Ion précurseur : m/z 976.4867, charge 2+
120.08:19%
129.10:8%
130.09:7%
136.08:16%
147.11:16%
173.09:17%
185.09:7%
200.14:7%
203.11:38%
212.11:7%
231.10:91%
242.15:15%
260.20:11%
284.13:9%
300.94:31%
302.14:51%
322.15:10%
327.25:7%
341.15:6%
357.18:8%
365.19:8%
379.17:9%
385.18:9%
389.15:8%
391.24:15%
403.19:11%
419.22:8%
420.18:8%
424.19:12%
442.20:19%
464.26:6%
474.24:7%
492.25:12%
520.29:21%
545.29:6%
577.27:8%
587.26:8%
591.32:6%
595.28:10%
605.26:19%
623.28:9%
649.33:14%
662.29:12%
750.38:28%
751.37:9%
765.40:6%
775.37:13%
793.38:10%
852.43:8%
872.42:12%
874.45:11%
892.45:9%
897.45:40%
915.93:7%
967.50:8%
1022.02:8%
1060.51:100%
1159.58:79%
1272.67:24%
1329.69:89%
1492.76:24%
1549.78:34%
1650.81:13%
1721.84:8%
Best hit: TEATGYGLVYFTEEMLK (99%)
Elemental formula: C89H134N18O29S; Theoretical neutral mass: 1950.9285 Da; Explained intensity: 79%; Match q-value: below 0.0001; Precursor neutral mass: 1950.959 Da; Order not shown by the fragments: T1-E2
What each peak is: {"y1+": 147.11, "y2+": 260.20, "y3+": 391.24, "y4+": 520.29, "y5+": 649.33, "y6+": 750.38, "y7+": 897.45, "y8+": 1060.51, "y9+": 1159.58, "y10+": 1272.67, "y11+": 1329.69, "y12+": 1492.76, "y13+": 1549.78, "y14+": 1650.81, "b2+": 231.10, "b3+": 302.14, "b4+": 403.19, "b6+": 623.28, "b8+": 793.38, "b9+": 892.45, "y1-H2O+": 129.10, "y1-NH3+": 130.09, "y15-H2O++": 852.43, "b3-H2O+": 284.13, "b4-H2O+": 385.18, "b5-H2O+": 442.20, "b6-H2O+": 605.26, "b7-H2O+": 662.29, "b8-H2O+": 775.37, "b9-H2O+": 874.45, "a2+": 203.11, "a6+": 595.28, "internal-AT": 173.09, "internal-TGY": 322.15, "internal-TGYG": 379.17, "imm. F": 120.08, "imm. Y": 136.08}

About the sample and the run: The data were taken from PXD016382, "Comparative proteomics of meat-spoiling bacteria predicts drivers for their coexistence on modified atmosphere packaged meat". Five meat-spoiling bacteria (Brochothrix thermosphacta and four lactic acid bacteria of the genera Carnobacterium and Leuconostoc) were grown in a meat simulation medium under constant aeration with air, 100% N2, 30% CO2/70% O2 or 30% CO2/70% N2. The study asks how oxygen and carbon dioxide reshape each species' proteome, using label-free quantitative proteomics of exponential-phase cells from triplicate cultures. Recorded for this sample: material: bacterial cells; medium: meat simulation medium; time: exponential growth phase. Proteolytic enzyme: trypsin. The mass spectrometer used was Q Exactive HF-X, with HCD as the fragmentation method.